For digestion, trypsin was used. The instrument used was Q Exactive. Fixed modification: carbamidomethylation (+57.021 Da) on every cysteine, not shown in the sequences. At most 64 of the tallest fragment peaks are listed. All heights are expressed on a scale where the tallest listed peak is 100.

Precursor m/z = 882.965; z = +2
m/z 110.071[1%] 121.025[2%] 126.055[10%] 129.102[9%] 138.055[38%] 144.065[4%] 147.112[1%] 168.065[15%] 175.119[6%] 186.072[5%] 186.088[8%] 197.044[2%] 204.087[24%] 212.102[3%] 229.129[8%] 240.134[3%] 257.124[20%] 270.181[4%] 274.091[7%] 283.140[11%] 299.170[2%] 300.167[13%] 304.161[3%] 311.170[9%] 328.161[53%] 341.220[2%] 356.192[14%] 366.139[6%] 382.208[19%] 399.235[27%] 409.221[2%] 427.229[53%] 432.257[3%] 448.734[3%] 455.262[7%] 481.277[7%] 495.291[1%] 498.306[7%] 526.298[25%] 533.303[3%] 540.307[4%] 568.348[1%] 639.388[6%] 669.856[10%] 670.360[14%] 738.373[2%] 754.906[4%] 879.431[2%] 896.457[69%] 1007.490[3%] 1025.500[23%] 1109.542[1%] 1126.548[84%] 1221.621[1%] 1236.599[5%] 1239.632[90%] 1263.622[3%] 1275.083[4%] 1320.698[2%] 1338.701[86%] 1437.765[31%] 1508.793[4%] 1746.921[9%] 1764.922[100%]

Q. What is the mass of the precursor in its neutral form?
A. 1763.915 Da, the result of (m/z minus 1.00728) times 2.

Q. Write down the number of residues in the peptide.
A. 17 amino acid residues.

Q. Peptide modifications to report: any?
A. Negative.

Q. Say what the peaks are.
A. y1 +R = 175.119, y2 +E = 304.161, y3 +K = 432.257, y4 +T = 533.303, y5 +H = 670.360, y7 +PE = 896.457, y8 +E = 1025.500, y9 +T = 1126.548, y10 +I = 1239.632, y11 +V = 1338.701, y11++ = 669.856, y12 +V = 1437.765, y13 +A = 1508.793, y13++ = 754.906, b3 +AGG = 186.088, b4 +A = 257.124, b5 +A = 328.161, b6 +V = 427.229, b7 +V = 526.298, b8 +I = 639.388, y7-NH3 = 879.431, y8-H2O = 1007.490, y10-H2O = 1221.621, y11-H2O = 1320.698, b6-H2O = 409.221, a4 = 229.129, a5 = 300.167, a6 = 399.235, a7 = 498.306, prec = 1764.922, int. AVV = 270.181, int. GAAV = 299.170, int. AAVV = 341.220, imm. H = 110.071

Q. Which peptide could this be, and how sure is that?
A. AGGAAVVITEPEHTKER, near certain, 99%